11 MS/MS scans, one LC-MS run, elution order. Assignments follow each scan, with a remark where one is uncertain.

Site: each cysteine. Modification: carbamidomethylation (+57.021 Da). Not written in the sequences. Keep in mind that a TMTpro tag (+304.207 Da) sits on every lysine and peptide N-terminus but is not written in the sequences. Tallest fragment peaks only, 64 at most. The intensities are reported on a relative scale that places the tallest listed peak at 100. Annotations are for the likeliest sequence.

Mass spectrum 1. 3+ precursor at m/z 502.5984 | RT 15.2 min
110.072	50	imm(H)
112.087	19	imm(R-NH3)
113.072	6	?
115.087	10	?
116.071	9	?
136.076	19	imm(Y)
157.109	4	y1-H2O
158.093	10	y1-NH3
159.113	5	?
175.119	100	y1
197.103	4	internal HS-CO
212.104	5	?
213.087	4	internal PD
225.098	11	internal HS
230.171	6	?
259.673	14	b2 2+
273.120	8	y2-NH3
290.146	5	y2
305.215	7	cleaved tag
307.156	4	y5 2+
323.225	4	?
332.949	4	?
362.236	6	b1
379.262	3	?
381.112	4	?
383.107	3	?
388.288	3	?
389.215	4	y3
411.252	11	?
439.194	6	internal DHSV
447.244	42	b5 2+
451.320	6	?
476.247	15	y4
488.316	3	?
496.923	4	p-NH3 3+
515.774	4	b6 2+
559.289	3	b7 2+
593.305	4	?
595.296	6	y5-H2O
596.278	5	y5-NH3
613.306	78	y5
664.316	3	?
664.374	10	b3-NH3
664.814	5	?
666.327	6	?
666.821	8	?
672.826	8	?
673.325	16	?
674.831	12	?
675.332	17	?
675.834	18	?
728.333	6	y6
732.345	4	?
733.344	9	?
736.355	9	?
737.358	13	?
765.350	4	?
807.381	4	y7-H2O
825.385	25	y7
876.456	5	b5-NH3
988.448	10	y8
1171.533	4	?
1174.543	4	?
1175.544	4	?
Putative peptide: GRYPDHSVDR (99%)
PTMs: only the fixed ones
Calculated mass: 1504.7707 Da
Bonds covered: 9 of 9
Observed mass: 1504.773 Da
Order not fixed by the main ion series: none

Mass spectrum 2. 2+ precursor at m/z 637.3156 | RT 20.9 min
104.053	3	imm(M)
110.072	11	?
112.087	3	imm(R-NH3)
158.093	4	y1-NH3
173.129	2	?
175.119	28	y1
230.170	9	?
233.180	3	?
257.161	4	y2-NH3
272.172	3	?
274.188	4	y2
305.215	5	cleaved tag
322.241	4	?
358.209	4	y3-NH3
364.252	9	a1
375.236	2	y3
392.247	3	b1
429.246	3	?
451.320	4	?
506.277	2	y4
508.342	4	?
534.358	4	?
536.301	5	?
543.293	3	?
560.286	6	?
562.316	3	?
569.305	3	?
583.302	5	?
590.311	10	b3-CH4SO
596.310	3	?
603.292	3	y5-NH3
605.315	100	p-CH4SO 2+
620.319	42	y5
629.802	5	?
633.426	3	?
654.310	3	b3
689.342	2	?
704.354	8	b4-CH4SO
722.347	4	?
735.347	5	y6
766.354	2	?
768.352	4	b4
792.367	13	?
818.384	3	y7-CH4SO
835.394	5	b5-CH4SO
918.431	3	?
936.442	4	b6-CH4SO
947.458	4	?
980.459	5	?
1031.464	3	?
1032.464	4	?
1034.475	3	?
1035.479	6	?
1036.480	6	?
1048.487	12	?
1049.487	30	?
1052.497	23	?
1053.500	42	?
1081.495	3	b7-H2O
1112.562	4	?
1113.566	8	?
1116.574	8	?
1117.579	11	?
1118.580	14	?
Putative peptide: SM(ox)DNMTVR (99%)
PTMs: oxidation on M2
Calculated mass: 1272.6127 Da
Bonds covered: 7 of 7
Observed mass: 1272.617 Da
Order not fixed by the main ion series: none

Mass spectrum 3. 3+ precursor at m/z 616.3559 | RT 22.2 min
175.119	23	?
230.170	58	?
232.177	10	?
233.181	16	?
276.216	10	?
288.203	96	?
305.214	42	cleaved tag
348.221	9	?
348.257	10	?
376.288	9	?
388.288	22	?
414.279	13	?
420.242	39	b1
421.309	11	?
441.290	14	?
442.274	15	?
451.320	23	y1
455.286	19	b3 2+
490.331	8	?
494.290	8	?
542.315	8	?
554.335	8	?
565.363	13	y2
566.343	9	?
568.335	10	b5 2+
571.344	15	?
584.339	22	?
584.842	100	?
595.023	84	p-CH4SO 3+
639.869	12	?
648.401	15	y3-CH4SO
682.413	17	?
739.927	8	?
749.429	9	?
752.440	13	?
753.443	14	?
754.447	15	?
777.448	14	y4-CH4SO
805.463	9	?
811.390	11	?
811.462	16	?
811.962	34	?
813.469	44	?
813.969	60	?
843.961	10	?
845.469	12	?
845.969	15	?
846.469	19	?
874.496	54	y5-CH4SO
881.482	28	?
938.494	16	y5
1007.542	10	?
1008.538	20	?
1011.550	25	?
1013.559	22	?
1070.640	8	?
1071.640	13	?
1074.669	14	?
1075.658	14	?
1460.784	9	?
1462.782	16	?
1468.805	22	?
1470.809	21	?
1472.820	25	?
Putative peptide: DGKPEM(ox)NK (90%)
PTMs: oxidation on M6
Calculated mass: 1846.0440 Da
Bonds covered: 5 of 7
Observed mass: 1846.046 Da
Order not fixed by the main ion series: G2-K3, P4-E5

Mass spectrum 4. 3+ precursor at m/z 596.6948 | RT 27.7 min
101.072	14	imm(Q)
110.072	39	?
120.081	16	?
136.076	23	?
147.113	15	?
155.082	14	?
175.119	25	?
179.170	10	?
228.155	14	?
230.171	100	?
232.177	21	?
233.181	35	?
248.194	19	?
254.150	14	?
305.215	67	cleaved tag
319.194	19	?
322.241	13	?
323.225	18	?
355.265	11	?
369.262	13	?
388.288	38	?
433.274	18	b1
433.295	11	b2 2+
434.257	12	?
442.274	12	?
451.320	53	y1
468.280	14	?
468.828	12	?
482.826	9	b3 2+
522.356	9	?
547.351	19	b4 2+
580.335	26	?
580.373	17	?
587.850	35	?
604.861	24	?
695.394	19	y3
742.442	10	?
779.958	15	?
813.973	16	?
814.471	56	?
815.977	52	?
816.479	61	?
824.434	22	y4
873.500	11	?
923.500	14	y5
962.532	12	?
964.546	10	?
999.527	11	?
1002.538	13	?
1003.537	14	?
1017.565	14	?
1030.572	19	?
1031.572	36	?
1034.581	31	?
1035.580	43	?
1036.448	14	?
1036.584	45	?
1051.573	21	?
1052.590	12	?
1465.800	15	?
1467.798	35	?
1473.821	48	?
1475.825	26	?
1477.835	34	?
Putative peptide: QKVEEDK (55%); else KNLEDEK (20%)
Different peptides fit this precursor.
Observed mass: 1787.063 Da

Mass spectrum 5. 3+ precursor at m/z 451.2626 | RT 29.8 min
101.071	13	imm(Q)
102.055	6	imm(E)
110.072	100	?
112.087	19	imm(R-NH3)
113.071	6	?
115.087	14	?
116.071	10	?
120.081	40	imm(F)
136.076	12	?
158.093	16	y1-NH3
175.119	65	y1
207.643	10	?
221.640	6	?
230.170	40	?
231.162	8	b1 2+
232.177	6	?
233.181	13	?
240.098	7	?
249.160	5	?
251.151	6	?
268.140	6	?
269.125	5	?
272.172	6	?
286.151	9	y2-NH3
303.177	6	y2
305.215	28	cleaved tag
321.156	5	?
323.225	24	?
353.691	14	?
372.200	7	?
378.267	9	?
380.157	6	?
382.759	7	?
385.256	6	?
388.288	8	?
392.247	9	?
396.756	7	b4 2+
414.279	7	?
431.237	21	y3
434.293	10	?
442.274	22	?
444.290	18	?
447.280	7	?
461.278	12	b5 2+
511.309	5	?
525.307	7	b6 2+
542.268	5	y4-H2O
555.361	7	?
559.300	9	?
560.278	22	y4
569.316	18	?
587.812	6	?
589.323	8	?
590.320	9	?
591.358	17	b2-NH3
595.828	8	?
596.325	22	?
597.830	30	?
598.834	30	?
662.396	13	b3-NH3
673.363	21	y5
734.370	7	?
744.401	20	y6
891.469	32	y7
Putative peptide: RFALEQQR (99%)
PTMs: only the fixed ones
Calculated mass: 1350.7693 Da
Bonds covered: 7 of 7
Observed mass: 1350.766 Da
Order not fixed by the main ion series: none

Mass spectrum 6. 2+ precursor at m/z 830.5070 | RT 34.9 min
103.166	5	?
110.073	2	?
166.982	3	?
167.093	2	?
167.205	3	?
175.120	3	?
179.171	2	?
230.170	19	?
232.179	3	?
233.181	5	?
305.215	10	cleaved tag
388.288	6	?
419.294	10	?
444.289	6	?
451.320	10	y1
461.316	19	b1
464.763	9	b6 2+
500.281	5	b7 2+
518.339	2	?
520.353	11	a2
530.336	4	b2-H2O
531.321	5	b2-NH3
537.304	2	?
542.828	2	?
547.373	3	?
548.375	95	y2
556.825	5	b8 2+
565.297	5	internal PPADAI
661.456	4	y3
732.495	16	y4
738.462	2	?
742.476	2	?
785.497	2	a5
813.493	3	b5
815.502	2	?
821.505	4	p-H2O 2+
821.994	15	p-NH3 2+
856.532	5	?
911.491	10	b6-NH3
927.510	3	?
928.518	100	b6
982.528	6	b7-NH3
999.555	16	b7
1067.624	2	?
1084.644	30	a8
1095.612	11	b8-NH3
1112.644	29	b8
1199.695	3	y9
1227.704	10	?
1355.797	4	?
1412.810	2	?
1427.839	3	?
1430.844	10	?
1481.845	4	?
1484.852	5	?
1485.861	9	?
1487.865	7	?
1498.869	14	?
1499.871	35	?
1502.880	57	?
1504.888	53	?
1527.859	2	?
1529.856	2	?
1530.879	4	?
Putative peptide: RSPPADAIPK (99%)
PTMs: only the fixed ones
Calculated mass: 1658.9965 Da
Bonds covered: 6 of 9
Observed mass: 1658.999 Da
Order not fixed by the main ion series: S2-A5

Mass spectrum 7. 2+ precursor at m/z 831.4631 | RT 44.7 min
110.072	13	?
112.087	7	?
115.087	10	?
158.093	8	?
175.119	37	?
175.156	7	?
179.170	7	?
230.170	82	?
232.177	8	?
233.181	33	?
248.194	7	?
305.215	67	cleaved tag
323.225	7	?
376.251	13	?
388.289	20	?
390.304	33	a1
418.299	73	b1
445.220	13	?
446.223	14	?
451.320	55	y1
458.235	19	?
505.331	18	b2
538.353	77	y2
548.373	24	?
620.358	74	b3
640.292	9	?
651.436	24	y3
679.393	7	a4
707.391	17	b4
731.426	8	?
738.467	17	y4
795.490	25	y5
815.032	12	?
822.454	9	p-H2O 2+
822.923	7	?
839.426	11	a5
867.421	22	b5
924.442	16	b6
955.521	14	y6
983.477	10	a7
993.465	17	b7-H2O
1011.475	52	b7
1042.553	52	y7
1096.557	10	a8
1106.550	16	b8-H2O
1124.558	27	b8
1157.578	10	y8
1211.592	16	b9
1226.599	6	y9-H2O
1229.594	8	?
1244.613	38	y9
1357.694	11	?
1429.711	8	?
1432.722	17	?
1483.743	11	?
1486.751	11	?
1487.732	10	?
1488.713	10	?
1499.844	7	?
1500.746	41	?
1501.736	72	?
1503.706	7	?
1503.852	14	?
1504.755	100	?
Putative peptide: LSDSCGSISK (90%)
PTMs: only the fixed ones
Calculated mass: 1660.8951 Da
Bonds covered: 9 of 9
Observed mass: 1660.912 Da
Order not fixed by the main ion series: none

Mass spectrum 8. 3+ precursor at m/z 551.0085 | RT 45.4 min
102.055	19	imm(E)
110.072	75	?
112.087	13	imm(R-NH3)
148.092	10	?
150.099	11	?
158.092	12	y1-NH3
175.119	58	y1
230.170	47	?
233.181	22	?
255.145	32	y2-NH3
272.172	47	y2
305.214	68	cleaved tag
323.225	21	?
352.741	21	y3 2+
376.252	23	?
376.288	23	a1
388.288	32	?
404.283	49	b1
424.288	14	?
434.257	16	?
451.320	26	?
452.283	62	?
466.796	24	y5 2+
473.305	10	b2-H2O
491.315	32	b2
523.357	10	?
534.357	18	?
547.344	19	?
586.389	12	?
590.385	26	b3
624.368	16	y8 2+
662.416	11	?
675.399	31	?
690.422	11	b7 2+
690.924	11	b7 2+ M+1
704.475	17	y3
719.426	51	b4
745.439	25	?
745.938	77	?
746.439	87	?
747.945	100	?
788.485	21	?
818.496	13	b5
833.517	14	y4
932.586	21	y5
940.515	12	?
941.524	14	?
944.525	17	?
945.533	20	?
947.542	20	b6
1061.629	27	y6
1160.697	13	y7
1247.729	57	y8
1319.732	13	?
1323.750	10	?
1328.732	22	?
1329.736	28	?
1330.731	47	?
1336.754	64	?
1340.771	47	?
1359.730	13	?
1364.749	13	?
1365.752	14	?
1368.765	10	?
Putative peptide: VSVEVEKPR (99%)
PTMs: only the fixed ones
Calculated mass: 1649.9962 Da
Bonds covered: 8 of 8
Observed mass: 1650.004 Da
Order not fixed by the main ion series: none

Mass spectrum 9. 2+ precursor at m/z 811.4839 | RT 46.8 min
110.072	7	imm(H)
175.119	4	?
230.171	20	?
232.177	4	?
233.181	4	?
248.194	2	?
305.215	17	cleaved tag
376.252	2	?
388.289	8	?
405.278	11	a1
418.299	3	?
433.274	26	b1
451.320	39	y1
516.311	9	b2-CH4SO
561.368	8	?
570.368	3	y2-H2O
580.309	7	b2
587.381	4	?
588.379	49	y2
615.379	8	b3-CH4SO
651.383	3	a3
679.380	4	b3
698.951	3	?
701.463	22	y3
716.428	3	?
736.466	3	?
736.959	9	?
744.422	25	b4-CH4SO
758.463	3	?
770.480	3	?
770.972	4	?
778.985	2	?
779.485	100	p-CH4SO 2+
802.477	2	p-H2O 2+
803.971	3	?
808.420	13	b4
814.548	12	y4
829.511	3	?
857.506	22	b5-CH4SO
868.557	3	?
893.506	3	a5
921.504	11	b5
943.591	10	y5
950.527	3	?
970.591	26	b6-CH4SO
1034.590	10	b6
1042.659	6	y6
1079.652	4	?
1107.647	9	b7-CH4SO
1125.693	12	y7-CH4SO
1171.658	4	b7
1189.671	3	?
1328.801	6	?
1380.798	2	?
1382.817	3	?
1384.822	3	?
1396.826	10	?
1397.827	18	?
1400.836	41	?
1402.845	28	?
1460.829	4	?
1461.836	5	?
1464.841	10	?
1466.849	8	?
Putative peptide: QM(ox)VEILHK (99%)
PTMs: oxidation on M2
Calculated mass: 1620.9518 Da
Bonds covered: 7 of 7
Observed mass: 1620.953 Da
Order not fixed by the main ion series: none

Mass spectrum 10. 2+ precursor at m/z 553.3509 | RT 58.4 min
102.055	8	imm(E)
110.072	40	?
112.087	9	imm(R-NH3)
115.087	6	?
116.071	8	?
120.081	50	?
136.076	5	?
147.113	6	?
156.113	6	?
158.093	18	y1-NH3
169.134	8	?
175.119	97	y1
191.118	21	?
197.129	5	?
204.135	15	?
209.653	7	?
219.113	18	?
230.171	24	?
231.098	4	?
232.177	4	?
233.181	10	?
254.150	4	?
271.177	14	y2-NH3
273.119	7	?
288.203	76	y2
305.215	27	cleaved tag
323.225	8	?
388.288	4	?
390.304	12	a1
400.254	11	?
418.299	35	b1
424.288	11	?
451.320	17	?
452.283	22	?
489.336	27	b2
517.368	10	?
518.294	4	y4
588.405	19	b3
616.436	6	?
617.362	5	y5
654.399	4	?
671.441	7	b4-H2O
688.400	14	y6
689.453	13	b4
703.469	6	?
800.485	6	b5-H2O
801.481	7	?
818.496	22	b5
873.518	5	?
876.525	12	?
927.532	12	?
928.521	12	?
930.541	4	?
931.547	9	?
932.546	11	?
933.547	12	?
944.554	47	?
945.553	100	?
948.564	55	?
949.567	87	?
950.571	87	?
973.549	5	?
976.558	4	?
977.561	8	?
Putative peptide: LAVTELR (99%)
PTMs: only the fixed ones
Calculated mass: 1104.6827 Da
Bonds covered: 6 of 6
Observed mass: 1104.687 Da
Order not fixed by the main ion series: none

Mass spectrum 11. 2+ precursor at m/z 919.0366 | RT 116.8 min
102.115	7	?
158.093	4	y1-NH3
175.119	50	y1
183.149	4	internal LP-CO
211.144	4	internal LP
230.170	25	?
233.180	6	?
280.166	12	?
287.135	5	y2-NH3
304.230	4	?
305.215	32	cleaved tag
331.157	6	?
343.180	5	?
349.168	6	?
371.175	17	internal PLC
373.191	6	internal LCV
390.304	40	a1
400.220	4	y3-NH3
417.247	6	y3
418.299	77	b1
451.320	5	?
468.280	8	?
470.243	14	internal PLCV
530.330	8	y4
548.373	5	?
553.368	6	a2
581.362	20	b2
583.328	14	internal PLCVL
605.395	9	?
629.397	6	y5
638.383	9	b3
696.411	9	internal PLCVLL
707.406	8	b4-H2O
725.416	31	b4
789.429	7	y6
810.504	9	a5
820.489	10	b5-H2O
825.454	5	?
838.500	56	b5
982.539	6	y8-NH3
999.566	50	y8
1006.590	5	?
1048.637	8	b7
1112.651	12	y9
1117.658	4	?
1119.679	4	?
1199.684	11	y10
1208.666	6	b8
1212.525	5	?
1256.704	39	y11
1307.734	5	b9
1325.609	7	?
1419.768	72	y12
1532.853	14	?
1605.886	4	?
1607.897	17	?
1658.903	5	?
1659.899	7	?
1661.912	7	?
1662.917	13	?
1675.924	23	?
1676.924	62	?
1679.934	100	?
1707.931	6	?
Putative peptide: LYGSLPLCVLLER (99%)
PTMs: only the fixed ones
Calculated mass: 1836.0504 Da
Bonds covered: 10 of 12
Observed mass: 1836.059 Da
Order not fixed by the main ion series: P6-L7, L11-E12

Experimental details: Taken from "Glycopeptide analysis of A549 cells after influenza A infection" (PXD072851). Recorded for this sample: organism: Homo sapiens; influenza A virus; strain: A549; material: cells; fraction: F14. Proteins were cut into peptides with trypsin. Acquired with HCD fragmentation.